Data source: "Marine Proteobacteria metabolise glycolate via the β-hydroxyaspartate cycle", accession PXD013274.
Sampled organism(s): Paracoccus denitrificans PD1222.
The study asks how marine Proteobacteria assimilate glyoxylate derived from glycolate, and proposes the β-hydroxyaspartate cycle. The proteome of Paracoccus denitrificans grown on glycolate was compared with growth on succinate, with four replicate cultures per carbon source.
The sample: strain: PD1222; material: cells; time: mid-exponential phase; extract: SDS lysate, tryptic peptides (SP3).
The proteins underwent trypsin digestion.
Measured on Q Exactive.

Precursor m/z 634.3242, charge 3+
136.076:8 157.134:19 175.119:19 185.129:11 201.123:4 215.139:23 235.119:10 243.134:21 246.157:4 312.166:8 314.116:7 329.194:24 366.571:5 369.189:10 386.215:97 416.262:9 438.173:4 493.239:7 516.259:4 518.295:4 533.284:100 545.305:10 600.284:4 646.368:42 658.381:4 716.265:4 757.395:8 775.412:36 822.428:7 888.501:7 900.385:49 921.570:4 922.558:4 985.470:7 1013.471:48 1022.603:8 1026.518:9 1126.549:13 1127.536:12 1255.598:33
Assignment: AIYDHGAGDILEIFGPGR (confidence 0.99)
Modifications: none; Monoisotopic mass: 1899.9479 Da; Precursor mass error: +1.5 ppm; Share of listed intensity explained: 84%; Backbone bonds with an ion: 10 of 17; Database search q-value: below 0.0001; Source protein: Ribosome maturation factor RimM (rimM, A1B8V4); Position in protein: 118-135; Species: Paracoccus denitrificans; Residues the ladder does not order: A1-I2, Y3-H5, G6-D9, P16-G17
Identified fragments:
136.076 8 Y immonium
157.134 19 a2
175.119 19 y1
185.129 11 b2
201.123 4 unassigned
215.139 23 LE-28 internal
235.119 10 unassigned
243.134 21 LE internal
246.157 4 unassigned
312.166 8 y3-17
314.116 7 unassigned
329.194 24 y3
366.571 5 unassigned
369.189 10 y4-17
386.215 97 y4
416.262 9 unassigned
438.173 4 unassigned
493.239 7 unassigned
516.259 4 y5-17
518.295 4 unassigned
533.284 100 y5
545.305 10 unassigned
600.284 4 b5
646.368 42 y6
658.381 4 unassigned
716.265 4 unassigned
757.395 8 y7-18
775.412 36 y7
822.428 7 unassigned
888.501 7 y8
900.385 49 b9
921.570 4 unassigned
922.558 4 unassigned
985.470 7 a10
1013.471 48 b10
1022.603 8 unassigned
1026.518 9 unassigned
1126.549 13 b11
1127.536 12 unassigned
1255.598 33 b12